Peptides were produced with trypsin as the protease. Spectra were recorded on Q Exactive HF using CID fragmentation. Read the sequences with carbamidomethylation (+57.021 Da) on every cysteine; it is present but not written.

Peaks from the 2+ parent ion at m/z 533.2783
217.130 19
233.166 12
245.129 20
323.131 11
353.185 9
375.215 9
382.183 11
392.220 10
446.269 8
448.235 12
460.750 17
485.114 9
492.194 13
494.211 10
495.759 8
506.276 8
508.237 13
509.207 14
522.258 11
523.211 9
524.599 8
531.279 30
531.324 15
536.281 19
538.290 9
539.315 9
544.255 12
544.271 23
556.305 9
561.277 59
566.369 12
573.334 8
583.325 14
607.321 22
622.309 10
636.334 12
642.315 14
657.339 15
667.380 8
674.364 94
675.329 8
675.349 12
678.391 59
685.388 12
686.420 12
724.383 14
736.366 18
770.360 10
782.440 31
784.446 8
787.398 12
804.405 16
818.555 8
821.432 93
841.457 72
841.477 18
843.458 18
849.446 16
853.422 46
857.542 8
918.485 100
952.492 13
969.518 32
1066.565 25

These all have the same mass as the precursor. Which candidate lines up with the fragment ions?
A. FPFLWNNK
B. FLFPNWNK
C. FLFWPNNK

A, sequence FPFLWNNK.

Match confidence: 0.99
Peak assignments: 245.129 b2; 544.255 y4-NH3; 561.277 y4; 657.339 y5-NH3; 674.364 y5; 787.398 b6-H2O; 804.405 y6-NH3; 821.432 y6; 918.485 y7